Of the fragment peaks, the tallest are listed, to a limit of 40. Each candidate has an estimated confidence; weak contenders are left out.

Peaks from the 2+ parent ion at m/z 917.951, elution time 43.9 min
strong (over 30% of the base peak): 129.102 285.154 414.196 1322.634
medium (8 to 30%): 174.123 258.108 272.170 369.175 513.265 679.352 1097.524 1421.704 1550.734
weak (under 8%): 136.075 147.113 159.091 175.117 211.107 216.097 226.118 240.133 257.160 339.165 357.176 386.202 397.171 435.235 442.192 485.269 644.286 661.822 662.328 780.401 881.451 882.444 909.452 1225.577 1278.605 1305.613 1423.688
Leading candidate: (cam)-VQEVPQSETTPFYPR
Assignment confidence: 70%
Neutral mass: 1833.887 Da
Assigned peaks: y1 = 175.117 | y2 = 272.170 | y3 = 435.235 | y5 = 679.352 | y6 = 780.401 | y7 = 881.451 | y9 = 1097.524 | y10 = 1225.577 | y11 = 1322.634 | y11++ = 661.822 | y12 = 1421.704 | y13 = 1550.734 | b2 = 285.154 | b3 = 414.196 | b4 = 513.265 | y5-NH3 = 662.328 | y11-NH3 = 1305.613 | b3-NH3 = 397.171 | a1 = 129.102 | a2 = 257.160 | a3 = 386.202 | a4 = 485.269 | int. QS = 216.097 | int. PQ = 226.118 | int. QE = 258.108 | int. QEV-H2O = 339.165 | int. QEV = 357.176 | int. PQSE = 442.192 | int. PQSETT = 644.286 | imm(Y) = 136.075

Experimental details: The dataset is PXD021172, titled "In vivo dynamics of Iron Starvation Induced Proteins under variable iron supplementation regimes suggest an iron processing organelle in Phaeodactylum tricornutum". Species: Phaeodactylum tricornutum. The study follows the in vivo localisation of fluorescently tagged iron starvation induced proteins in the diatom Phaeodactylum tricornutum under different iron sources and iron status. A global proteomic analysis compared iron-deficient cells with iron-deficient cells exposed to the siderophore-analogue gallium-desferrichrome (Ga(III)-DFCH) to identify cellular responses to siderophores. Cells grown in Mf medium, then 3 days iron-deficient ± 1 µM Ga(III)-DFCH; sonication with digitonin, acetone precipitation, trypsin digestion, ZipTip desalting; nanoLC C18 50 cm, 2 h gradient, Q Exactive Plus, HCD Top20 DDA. Protease used: trypsin. Spectra from Q Exactive Plus.